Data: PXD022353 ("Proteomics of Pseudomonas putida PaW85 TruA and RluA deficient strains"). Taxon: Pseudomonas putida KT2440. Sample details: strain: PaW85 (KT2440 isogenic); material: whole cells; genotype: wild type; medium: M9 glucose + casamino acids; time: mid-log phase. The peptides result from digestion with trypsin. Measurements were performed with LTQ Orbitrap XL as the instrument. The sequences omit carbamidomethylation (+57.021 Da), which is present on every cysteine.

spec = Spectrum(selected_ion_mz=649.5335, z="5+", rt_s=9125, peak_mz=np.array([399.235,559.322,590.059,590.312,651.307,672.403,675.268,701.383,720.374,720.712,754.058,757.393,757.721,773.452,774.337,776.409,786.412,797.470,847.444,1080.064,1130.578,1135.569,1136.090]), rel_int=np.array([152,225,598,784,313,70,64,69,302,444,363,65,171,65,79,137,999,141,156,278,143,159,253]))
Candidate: AQMGASEVLPTGGTAFISVRDDDKPQVAGVAR
Match confidence: 0.60
Runners-up: none
Neutral mass: 3242.631 Da
Annotated peaks:
399.24  y8++
675.27  b7+
701.38  y20+++
720.37  y21+++
720.71  y21+++ M+1
754.06  y22+++
774.34  b8+
786.41  y23+++
797.47  y8+
1080.06  y21++
1130.58  y22++